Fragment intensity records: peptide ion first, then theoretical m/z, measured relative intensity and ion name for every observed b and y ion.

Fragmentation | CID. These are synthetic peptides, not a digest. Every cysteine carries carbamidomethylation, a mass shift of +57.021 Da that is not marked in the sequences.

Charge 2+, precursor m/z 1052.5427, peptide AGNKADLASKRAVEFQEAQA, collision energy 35
371.204 2 b4
418.193 1 y4
442.241 4 b5
546.252 2 y5
556.812 1 b11^2
557.268 12 b6
592.331 1 b12^2
670.352 7 b7
682.352 1 y12^2
693.320 4 y6
706.386 4 b14^2
741.389 9 b8
774.412 1 y14^2
779.920 4 b15^2
822.363 3 y7
828.421 4 b9
843.950 10 b16^2
867.444 7 y16^2
921.431 2 y8
931.492 6 y17^2
943.990 60 b18^2
956.516 8 b10
988.513 10 y18^2
992.468 2 y9
1008.019 100 b19^2
1017.024 14 y19^2
1112.617 6 b11
1148.569 12 y10
1183.654 4 b12
1276.664 6 y11
1282.723 17 b13
1363.696 14 y12
1411.765 21 b14
1434.734 8 y13
1547.818 17 y14
1558.834 7 b15
1662.845 6 y15
1686.892 1 b16
1733.882 4 y16
1815.935 1 b17
1861.977 1 y17
1886.972 1 b18

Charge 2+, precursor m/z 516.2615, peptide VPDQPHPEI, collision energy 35
197.128 3 b2
261.145 2 y2
296.658 1 y5^2
312.155 3 b3
337.666 1 b6^2
358.197 24 y3
386.193 5 b7^2
418.201 1 y7^2
440.214 4 b4
450.714 31 b8^2
466.727 100 y8^2
495.256 5 y4
537.267 1 b5
592.309 9 y5
674.326 25 b6
720.367 3 y6
771.378 2 b7
835.394 11 y7
900.421 1 b8
932.447 6 y8

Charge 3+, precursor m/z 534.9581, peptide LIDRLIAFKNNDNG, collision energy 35
190.082 4 y2
227.175 21 b2
305.109 2 y3
306.197 6 b5^2
331.149 2 y6^2
342.202 5 b3
362.739 73 b6^2
398.258 28 b7^2
404.683 33 y7^2
419.152 10 y4
440.201 32 y8^2
471.792 56 b8^2
498.303 39 b4
533.195 1 y5
553.285 2 y10^2
592.861 4 b10^2
611.388 27 b5
631.336 4 y11^2
649.883 19 b11^2
661.290 10 y6
688.849 85 y12^2
707.396 100 b12^2
724.472 39 b6
745.392 10 y13^2
764.418 17 b13^2
795.509 20 b7
808.358 24 y7
879.396 18 y8
942.577 5 b8
1070.672 1 b9

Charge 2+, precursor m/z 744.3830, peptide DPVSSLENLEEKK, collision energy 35
213.087 1 b2
275.208 3 y2
312.155 4 b3
380.714 1 y6^2
399.187 2 b4
404.250 3 y3
445.235 1 y7^2
486.219 1 b5
501.777 1 y8^2
533.293 3 y4
545.293 1 y9^2
588.809 10 y10^2
599.304 2 b6
638.343 6 y11^2
646.377 2 y5
671.330 1 b12^2
686.870 100 y12^2
728.346 4 b7
760.420 8 y6
842.389 1 b8
889.463 10 y7
955.473 3 b9
1002.547 6 y8
1084.516 3 b10
1089.579 10 y9
1176.611 22 y10
1213.558 4 b11
1275.679 2 y11
1341.653 1 b12
1372.732 1 y12

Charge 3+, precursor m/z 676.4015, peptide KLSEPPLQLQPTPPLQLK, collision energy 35
229.634 1 b4^2
242.186 3 b2
251.173 1 y4^2
260.197 1 y2
278.160 1 b5^2
299.700 1 y5^2
326.687 1 b6^2
329.218 1 b3
348.226 5 y6^2
383.229 1 b7^2
388.255 1 y3
398.750 1 y7^2
447.258 34 b8^2
447.276 34 y8^2
458.261 21 b4
501.340 1 y4
503.800 22 b9^2
511.306 2 y9^2
555.314 2 b5
567.830 81 b10^2
567.848 81 y10^2
598.392 1 y5
616.356 3 b11^2
631.877 1 y11^2
652.366 1 b6
666.880 12 b12^2
688.419 1 y12^2
695.445 17 y6
715.406 1 b13^2
736.945 1 y13^2
763.932 1 b14^2
765.451 5 b7
785.472 11 y14^2
796.493 3 y7
820.475 1 b15^2
849.993 1 y15^2
884.504 2 b16^2
893.509 100 b8
893.545 100 y8
950.051 1 y17^2
1006.593 6 b9
1021.604 2 y9
1134.652 20 b10
1134.688 20 y10
1332.752 1 b12

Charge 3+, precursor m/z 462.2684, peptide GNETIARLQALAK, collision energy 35
147.113 1 y1
166.121 1 y3^2
201.639 1 y4^2
218.150 2 y2
322.211 1 y6^2
331.234 2 y3
371.696 3 b7^2
402.271 15 y4
428.238 2 b8^2
492.267 88 b9^2
492.322 88 y9^2
515.246 9 b5
527.786 2 b10^2
530.330 5 y5
542.846 85 y10^2
586.283 2 b6
607.367 100 y11^2
619.846 5 b12^2
643.414 8 y6
664.388 1 y12^2
742.384 1 b7
799.515 1 y7
855.468 1 b8
870.552 1 y8
983.527 1 b9
983.636 1 y9
1054.564 1 b10

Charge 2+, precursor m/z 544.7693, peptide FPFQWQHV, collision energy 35
245.128 12 b2
255.145 13 y2
285.145 1 y4^2
349.174 1 y5^2
383.204 3 y3
392.197 6 b3
422.709 17 y6^2
471.235 100 y7^2
486.230 61 b7^2
520.255 8 b4
569.283 26 y4
697.342 13 y5
706.335 3 b5
834.393 16 b6
844.410 34 y6
941.463 6 y7
971.452 4 b7